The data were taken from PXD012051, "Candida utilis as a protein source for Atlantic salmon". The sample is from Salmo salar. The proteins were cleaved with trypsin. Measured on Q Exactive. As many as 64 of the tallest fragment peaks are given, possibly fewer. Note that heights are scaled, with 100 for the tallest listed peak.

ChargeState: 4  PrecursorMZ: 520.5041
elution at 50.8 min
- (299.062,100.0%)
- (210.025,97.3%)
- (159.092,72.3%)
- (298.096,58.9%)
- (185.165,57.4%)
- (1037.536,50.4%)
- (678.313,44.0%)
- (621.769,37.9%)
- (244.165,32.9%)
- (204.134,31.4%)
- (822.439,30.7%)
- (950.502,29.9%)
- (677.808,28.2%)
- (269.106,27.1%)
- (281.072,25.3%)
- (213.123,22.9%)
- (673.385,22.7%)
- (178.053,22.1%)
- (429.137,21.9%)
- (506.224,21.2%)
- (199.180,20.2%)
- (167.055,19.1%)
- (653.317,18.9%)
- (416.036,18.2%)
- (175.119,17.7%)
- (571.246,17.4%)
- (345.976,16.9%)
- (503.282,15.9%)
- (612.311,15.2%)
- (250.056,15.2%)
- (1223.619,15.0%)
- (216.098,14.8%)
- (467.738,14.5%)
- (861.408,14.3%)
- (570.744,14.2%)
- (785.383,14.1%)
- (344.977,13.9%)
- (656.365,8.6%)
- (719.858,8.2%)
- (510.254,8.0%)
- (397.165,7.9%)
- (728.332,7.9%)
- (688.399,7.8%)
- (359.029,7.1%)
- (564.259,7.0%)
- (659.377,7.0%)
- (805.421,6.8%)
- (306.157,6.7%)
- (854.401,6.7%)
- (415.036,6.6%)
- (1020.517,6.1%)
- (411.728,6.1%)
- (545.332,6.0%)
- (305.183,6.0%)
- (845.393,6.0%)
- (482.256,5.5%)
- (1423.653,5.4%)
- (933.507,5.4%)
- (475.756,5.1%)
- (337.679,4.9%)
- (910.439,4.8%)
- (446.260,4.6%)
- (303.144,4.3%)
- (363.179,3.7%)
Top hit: LVC(cam)HMTNWSQYRPTTGK (prob. 99%)
PTMs: carbamidomethylation on C3
Monoisotopic mass: 2077.9826 Da
Share of listed intensity explained: 33%
Backbone bonds with an ion: 10 of 16
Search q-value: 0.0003
Ion assignments:
159.092  Imm-W
185.165  a2
204.134  y2
305.183  y3
397.165  internal-VC(cam)H
411.728  y7^2+
429.137  internal-C(cam)HM
475.756  y8^2+
482.256  a4
503.282  y5
510.254  b4
612.311  y10^2+
659.377  y6
719.858  y12^2+
785.383  y13^2+
805.421  y7-17
822.439  y7
845.393  y14-17^2+
950.502  y8
1020.517  y9-17
1037.536  y9
1223.619  y10